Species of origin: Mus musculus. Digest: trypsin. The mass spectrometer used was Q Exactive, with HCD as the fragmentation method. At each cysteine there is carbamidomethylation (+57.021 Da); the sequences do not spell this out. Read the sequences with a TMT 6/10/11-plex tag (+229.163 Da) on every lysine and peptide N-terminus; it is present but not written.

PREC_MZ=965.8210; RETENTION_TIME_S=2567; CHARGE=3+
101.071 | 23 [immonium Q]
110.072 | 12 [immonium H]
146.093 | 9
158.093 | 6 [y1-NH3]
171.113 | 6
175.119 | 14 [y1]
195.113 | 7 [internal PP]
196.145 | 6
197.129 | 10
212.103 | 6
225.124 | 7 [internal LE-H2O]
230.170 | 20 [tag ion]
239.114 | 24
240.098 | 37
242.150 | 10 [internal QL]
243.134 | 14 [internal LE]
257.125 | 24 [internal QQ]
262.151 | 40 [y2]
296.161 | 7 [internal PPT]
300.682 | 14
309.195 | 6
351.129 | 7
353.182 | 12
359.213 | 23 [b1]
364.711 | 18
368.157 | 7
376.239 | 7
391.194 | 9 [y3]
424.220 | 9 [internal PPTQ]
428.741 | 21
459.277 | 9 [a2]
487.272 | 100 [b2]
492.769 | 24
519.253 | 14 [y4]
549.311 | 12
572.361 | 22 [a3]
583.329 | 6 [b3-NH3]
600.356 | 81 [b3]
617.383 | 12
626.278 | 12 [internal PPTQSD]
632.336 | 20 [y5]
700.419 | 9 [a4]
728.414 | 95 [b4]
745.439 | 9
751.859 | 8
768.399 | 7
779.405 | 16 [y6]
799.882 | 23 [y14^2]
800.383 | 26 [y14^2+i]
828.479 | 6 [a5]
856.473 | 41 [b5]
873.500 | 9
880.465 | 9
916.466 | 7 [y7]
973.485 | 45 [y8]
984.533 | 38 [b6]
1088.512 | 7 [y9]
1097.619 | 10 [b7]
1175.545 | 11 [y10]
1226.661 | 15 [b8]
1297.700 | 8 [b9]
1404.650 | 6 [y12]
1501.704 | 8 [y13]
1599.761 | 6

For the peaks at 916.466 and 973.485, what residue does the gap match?
The gap comes to 57.019. The residue that fits is glycine (G), residue mass 57.021.

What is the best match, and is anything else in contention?
- EQLQQQLEAPPTQSDGHFLQESR (confidence 99%)

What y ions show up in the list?
y1, y2, y3, y4, y5, y6, y7, y8, y9, y10, y12, y13 and y14.

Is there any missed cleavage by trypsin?
Missed sites: 0.